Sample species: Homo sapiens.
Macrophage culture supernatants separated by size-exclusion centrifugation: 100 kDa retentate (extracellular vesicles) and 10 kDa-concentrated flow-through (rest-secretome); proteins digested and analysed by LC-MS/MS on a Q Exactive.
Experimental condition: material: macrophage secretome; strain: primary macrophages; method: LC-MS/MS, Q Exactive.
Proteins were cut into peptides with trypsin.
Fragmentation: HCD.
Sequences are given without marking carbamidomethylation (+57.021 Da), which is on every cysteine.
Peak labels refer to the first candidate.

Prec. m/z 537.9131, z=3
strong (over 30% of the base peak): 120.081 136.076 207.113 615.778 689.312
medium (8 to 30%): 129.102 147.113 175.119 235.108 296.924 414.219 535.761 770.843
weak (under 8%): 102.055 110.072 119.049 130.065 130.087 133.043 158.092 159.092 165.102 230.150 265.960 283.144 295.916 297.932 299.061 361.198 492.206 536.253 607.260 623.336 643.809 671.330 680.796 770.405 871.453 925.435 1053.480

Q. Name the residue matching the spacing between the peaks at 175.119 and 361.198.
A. A residue mass of 186.079, that of tryptophan (W), matches the observed gap of 186.079.

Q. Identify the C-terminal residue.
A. Arginine, written R.

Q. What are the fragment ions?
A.
* 175.119 = y1 +R
* 361.198 = y2 +W
* 671.330 = y4 +FY
* 414.219 = y5^2 +R
* 535.761 = y7^2 +QD
* 615.778 = y8^2 +C
* 689.312 = y9^2 +F
* 770.843 = y10^2 +Y
* 235.108 = b2 +AY
* 158.092 = y1-NH3
* 925.435 = y6-NH3
* 607.260 = y8-NH3^2
* 680.796 = y9-NH3^2
* 207.113 = a2
* 120.081 = imm(F)
* 133.043 = imm(C(cam))
* 136.076 = imm(Y)
* 159.092 = imm(W)

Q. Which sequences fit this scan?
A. AYFCQDRFYWR
Est. probability: 99%

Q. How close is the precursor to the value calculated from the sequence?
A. Theoretical m/z 537.9102; mass error +5.3 ppm.

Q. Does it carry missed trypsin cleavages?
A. The chain stayed uncut after R7, which makes 1.

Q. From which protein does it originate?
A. Matrix metalloproteinase-9 (MMP9, P14780), residues 671 to 681.

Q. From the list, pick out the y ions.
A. y1, y2, y4, y5, y7, y8, y9 and y10.